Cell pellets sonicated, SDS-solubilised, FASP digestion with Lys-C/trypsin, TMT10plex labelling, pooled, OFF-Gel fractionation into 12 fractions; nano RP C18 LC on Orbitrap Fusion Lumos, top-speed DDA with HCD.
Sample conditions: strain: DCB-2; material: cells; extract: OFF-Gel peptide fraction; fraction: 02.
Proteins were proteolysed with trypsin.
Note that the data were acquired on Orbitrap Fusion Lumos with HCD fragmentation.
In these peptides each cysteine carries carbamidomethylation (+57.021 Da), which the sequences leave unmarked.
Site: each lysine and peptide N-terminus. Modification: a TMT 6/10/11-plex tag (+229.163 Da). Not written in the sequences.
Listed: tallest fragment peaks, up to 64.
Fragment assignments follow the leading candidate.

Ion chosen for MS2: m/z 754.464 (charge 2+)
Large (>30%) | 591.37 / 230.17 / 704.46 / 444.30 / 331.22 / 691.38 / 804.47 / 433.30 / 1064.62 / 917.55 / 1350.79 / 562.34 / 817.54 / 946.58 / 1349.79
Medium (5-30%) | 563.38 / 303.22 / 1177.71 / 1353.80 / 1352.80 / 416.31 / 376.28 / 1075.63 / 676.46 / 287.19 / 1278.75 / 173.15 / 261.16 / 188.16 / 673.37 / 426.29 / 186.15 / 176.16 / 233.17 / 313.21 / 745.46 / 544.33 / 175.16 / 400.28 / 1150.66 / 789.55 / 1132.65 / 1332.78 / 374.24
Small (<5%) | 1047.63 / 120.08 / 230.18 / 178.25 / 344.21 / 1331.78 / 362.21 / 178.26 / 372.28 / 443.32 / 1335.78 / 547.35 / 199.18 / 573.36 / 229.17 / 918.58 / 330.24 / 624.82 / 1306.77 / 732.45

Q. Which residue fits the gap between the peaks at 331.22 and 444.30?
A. The two peaks differ by 113.08; this matches leucine or isoleucine (L/I), residue mass 113.08.

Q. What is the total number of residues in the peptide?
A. Its length is 9 residues.

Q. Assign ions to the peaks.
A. [(376.28, "y1"), (433.30, "y2"), (562.34, "y3"), (691.38, "y4"), (804.47, "y5"), (917.55, "y6"), (1064.62, "y7"), (1177.71, "y8"), (331.22, "b1"), (444.30, "b2"), (591.37, "b3"), (704.46, "b4"), (817.54, "b5"), (946.58, "b6"), (1075.63, "b7"), (1132.65, "b8"), (544.33, "y3-H2O"), (673.37, "y4-H2O"), (426.29, "b2-H2O"), (573.36, "b3-H2O"), (303.22, "a1"), (416.31, "a2"), (563.38, "a3"), (676.46, "a4"), (789.55, "a5"), (918.58, "a6"), (1047.63, "a7"), (745.46, "precursor-H2O++"), (233.17, "internal LF-CO"), (261.16, "internal LF"), (374.24, "internal LFL"), (120.08, "immonium F"), (230.17, "whole tag")]

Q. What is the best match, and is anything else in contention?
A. TLFLIEEGK (near certain, 99%)

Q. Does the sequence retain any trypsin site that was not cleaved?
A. Zero missed sites.